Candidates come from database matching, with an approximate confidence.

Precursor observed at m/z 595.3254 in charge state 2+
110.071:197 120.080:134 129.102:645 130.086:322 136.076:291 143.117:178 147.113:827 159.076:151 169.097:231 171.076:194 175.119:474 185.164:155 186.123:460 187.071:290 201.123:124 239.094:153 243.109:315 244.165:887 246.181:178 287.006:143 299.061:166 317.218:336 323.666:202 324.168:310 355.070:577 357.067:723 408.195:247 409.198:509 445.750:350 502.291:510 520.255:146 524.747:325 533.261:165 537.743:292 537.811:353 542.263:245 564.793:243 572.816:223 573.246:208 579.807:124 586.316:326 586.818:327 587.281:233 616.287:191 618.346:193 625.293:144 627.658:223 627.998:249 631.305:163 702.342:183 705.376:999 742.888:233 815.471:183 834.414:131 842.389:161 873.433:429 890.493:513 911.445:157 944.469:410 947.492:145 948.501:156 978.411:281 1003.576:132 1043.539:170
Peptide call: DALK[+57.0215]SSVDAVK
Assignment confidence: 90%
Elemental formula: C50H88N14O19
Calculated mass: 1188.6350 Da
Bonds covered: 8 of 10
Organism: Homo sapiens
Observed mass: 1188.636 Da
Order taken from the database: S6-D8
Interpreted peaks:
147.113 y1
246.181 y2
317.218 y3
618.346 y6
705.376 y7
890.493 y8
445.750 y8++
1003.576 y9
502.291 y9++
537.811 y10++
187.071 b2
873.433 b8
944.469 b9
1043.539 b10
129.102 y1-H2O
130.086 y1-NH3
159.076 a2
586.316 prec-H2O++
586.818 prec-H2O++ iso1

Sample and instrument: The material is from Homo sapiens. The sample: material: laser-microdissected glomeruli from FFPE kidney allograft biopsy. Enzyme used for proteolysis: trypsin. Acquired on Orbitrap Fusion Lumos.